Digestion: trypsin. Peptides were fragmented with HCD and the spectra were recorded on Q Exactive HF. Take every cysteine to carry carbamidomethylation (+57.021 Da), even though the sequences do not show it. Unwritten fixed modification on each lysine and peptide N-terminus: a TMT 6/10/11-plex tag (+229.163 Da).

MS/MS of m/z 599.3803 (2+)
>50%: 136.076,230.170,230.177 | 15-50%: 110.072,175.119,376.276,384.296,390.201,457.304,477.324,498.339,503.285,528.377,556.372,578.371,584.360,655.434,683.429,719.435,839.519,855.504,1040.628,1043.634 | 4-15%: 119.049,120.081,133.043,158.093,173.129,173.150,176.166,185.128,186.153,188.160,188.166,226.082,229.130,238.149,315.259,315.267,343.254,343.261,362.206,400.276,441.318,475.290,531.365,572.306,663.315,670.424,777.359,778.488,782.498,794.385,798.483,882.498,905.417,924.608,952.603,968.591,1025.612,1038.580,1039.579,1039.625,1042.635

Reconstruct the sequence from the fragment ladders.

Since the precursor at m/z 599.3803 has charge 2+, its neutral mass is 1196.746 Da.

y-ion series, C-terminus onward, starting at 19.018 (water plus a proton):
y1 175.119: +156.101 = R
y? 798.483: +623.364 = a gap, left open
y? 855.504: +57.021 = G
From the final y ion to the whole peptide (MH+): 342.25 = L/I with the terminal +229.16

b ions in order from the N-terminus, measured from a proton (1.007):
b1 343.254: +342.247 = L/I with the terminal +229.16
b2 400.276: +57.022 = G
b4 584.360: +184.084 = a gap, perhaps P + S
b5 683.429: +99.069 = V
b6 782.498: +99.069 = V
b7 839.519: +57.021 = G
b8 952.603: +113.084 = L/I
Final b -> MH+ less water: 227.14 = a gap, perhaps A + R, or L/I + N, or Q + V

b 952.603 plus y 175.119 differs from the neutral mass plus two protons by 71.04 = A

The steps fix LG(184.084 Da)VVGLAR, where a mass stands for residues that they leave open. L = Leu or Ile.

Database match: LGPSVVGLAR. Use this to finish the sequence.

184.084 = PS (calculated 184.085)
Whole peptide: calculated 1196.744 Da, measured 1196.746.

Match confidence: 99%
Peaks accounted for: y1-NH3 at 158.093; y1 at 175.119; y2-NH3 at 229.130; intact tag at 230.170; a1 at 315.259; b1 at 343.254; b2 at 400.276; b4 at 584.360; a5 at 655.434; b5 at 683.429; b6 at 782.498; y8 at 798.483; b7 at 839.519; y9 at 855.504; a8 at 924.608; b8 at 952.603